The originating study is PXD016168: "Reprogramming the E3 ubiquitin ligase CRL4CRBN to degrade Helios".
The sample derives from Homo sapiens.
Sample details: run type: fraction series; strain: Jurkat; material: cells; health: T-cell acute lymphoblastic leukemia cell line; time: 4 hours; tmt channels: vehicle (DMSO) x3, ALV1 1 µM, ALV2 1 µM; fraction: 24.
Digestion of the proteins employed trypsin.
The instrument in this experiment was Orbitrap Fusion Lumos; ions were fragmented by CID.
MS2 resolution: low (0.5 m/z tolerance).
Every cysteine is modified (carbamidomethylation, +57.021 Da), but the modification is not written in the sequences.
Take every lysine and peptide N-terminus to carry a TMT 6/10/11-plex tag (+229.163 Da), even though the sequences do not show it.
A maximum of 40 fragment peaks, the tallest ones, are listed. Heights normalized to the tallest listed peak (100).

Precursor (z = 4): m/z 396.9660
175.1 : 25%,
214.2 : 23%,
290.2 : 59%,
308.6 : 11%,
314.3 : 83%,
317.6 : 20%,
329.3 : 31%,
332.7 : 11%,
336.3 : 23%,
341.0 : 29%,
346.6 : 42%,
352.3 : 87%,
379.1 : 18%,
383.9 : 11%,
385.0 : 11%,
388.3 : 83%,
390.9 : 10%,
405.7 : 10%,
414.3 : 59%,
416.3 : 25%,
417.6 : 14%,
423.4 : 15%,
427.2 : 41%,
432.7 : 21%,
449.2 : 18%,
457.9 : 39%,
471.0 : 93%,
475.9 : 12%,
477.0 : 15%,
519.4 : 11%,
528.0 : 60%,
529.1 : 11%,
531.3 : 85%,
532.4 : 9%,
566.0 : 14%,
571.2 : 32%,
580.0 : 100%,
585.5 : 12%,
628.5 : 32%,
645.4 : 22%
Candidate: VSDNLRPFHDR, confident, 99%
Formula: C66[13C]4H110N21[15N]O20 | Theoretical neutral mass: 1583.8371 Da | Mass error: -1.4 ppm | Intensity explained: 67% | Taxon: Homo sapiens | Residues the ladder does not order: P7-F8
Peak identities: 175.1 = y(1), 214.2 = y(3) 2+, 290.2 = y(2), 329.3 = b(1), 336.3 = y(5) 2+, 352.3 = y(8) 3+, 388.3 = a(2), 390.9 = y(9) 3+, 414.3 = y(6) 2+, 416.3 = b(2), 427.2 = y(3), 457.9 = b(6) 2+, 471.0 = y(7) 2+, 528.0 = y(8) 2+, 531.3 = b(3), 532.4 = b(3) isotope, 580.0 = b(8) 2+, 585.5 = y(9) 2+, 645.4 = b(4)